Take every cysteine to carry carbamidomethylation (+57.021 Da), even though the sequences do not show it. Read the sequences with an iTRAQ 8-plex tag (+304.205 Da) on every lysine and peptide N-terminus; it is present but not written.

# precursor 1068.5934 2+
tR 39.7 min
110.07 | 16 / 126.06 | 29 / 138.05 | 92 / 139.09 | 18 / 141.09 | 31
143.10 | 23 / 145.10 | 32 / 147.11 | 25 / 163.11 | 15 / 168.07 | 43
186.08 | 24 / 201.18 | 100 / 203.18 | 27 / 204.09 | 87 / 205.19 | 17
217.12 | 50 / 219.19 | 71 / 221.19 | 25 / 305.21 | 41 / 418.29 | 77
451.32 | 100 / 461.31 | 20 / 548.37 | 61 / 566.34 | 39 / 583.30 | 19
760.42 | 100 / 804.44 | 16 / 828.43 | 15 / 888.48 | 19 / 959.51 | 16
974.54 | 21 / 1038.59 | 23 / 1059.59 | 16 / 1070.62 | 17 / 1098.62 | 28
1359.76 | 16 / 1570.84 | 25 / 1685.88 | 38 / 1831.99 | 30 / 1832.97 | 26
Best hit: RSPDQPLPIFDDK
P(correct): 99%
Mods: only the fixed ones | Calculated mass: 2135.1836 Da | Protein: Putative la protein-like (C7M84_008248, A0A3R7R0A4) | Organism: Penaeus vannamei | Order not shown by the fragments: S2-D4, P6-L7, P8-I9, F10-D11
Marked peaks:
110.07 | 16 <unassigned> / 126.06 | 29 <unassigned> / 138.05 | 92 <unassigned> / 139.09 | 18 <unassigned> / 141.09 | 31 <unassigned>
143.10 | 23 <unassigned> / 145.10 | 32 <unassigned> / 147.11 | 25 <unassigned> / 163.11 | 15 <unassigned> / 168.07 | 43 <unassigned>
186.08 | 24 <unassigned> / 201.18 | 100 <unassigned> / 203.18 | 27 <unassigned> / 204.09 | 87 <unassigned> / 205.19 | 17 <unassigned>
217.12 | 50 <unassigned> / 219.19 | 71 <unassigned> / 221.19 | 25 <unassigned> / 305.21 | 41 <unassigned> / 418.29 | 77 <unassigned>
451.32 | 100 <y1> / 461.31 | 20 <b1> / 548.37 | 61 <unassigned> / 566.34 | 39 <y2> / 583.30 | 19 <unassigned>
760.42 | 100 <b4> / 804.44 | 16 <unassigned> / 828.43 | 15 <y4> / 888.48 | 19 <b5> / 959.51 | 16 <unassigned>
974.54 | 21 <unassigned> / 1038.59 | 23 <y6> / 1059.59 | 16 <precursor-18^2> / 1070.62 | 17 <a7> / 1098.62 | 28 <b7>
1359.76 | 16 <y9-17> / 1570.84 | 25 <b11> / 1685.88 | 38 <b12> / 1831.99 | 30 <unassigned> / 1832.97 | 26 <unassigned>

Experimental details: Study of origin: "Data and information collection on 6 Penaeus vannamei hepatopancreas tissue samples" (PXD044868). The material is from Penaeus vannamei. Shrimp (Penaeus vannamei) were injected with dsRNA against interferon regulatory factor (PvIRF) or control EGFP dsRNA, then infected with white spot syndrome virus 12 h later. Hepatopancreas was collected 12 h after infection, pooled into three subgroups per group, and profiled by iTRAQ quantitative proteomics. The sample: material: hepatopancreas; treatment: white spot syndrome virus infection; time: 12 h post infection. Enzyme: trypsin. Mass spectrometer used: Q Exactive HF.